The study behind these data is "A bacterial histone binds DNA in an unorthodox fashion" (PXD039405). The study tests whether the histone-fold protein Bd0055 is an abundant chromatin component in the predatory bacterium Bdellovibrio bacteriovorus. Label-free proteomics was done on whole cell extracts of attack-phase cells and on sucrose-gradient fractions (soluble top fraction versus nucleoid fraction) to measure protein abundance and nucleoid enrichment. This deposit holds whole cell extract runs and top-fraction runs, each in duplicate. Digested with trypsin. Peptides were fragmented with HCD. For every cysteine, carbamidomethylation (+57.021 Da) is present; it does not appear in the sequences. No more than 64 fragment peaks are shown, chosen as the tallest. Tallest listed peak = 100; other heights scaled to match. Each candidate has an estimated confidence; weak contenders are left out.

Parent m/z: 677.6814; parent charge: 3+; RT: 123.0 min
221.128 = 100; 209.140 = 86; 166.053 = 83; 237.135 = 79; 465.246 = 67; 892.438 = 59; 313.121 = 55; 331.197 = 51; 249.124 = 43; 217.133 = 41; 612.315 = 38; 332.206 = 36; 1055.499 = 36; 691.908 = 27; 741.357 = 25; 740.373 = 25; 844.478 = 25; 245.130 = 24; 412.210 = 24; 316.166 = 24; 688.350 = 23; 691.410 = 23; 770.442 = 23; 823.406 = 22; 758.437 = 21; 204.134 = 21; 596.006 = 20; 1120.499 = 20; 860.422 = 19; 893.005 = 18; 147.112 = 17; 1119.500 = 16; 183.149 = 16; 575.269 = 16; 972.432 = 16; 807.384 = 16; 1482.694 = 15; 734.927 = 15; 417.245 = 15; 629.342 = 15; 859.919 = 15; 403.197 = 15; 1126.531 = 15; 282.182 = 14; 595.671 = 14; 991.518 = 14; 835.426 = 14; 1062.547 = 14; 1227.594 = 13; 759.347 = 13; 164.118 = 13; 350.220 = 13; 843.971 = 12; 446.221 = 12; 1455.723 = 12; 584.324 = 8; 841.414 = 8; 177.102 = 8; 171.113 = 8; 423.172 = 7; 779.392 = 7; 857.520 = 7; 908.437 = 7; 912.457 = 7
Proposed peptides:
* EAVETQTPIAVGFIEDPSK (0.90)
Chemical formula: C90H143N21O32 | Theoretical neutral mass: 2030.0208 Da | Error: +0.8 ppm | Share of listed intensity explained: 15% | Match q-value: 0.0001 | From protein: ATP-dependent protease La domain protein (lon, Q6ML08) | Organism: Bdellovibrio bacteriovorus | Measured neutral mass: 2030.022 Da
Matched peaks:
147.11: y(1)
331.20: y(3)
446.22: y(4)
575.27: y(5)
688.35: y(6)
835.43: y(7)
892.44: y(8)
991.52: y(9)
1062.55: y(10)
759.35: b(7)